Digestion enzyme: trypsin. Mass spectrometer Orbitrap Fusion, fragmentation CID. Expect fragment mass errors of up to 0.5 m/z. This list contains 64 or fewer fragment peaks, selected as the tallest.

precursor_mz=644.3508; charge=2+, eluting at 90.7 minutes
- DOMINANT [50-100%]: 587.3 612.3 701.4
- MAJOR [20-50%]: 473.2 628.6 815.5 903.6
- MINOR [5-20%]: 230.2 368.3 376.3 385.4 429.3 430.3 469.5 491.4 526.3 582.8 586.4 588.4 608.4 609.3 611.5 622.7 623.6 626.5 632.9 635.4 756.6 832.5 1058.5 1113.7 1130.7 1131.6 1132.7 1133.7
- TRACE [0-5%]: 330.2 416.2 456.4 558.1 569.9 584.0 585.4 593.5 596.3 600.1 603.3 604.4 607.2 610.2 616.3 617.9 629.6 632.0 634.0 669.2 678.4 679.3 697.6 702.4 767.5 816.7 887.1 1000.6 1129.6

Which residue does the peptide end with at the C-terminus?
It is arginine (R).

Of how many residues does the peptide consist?
10 amino acid residues.

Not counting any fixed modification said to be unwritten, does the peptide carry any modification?
Yes, as follows: a TMT 6/10/11-plex tag on the N-terminus.

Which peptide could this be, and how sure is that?
[TMT6plex]-GADLDMAPLR (confident)

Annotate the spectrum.
587.3 is y(5), 701.4 is b(5), 473.2 is b(3), 815.5 is y(7), 903.6 is b(7), 635.4 is parent-H2O++, 832.5 is b(6), 368.3 is y(3)-NH3, 1113.7 is b(9), 385.4 is y(3), 588.4 is y(5) iso1, 586.4 is b(4), 456.4 is y(4), 330.2 is a(2), 1000.6 is b(8)

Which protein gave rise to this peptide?
SET and MYND domain-containing protein (PAPYR_5293, A0ABQ8UHS7), residues 634 to 643.